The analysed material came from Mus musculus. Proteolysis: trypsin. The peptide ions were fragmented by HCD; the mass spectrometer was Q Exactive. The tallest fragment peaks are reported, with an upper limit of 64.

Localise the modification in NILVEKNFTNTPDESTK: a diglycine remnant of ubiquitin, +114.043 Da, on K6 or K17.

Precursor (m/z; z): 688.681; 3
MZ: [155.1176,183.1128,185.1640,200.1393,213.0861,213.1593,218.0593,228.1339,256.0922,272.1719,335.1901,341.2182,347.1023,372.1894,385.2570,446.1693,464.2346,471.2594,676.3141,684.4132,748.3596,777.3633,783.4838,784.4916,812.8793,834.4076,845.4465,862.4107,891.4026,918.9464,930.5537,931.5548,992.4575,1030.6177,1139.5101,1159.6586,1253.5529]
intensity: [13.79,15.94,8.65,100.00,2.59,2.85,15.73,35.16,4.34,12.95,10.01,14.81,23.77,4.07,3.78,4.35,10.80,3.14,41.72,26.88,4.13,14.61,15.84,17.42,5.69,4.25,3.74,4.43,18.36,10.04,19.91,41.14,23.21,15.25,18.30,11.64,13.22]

The fragment evidence, y6 at 676.3141, y9 at 992.4575 and y10 at 1139.5101, agrees with K6 but not with K17. The peptide is NILVEK(gg)NFTNTPDESTK, with the modification on K6.

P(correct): 0.99
Peak assignments: [(335.1901, "y3 +STK"), (464.2346, "y4 +E"), (676.3141, "y6 +PD"), (777.3633, "y7 +T"), (891.4026, "y8 +N"), (992.4575, "y9 +T"), (1139.5101, "y10 +F"), (1253.5529, "y11 +N"), (748.3596, "y12^2 +K(gg)"), (812.8793, "y13^2 +E"), (862.4107, "y14^2 +V"), (918.9464, "y15^2 +L"), (228.1339, "b2 +NI"), (341.2182, "b3 +L"), (200.1393, "a2"), (185.1640, "int. LV-28"), (213.0861, "int. PD"), (213.1593, "int. LV"), (372.1894, "int. EK(gg)"), (471.2594, "int. VEK(gg)")]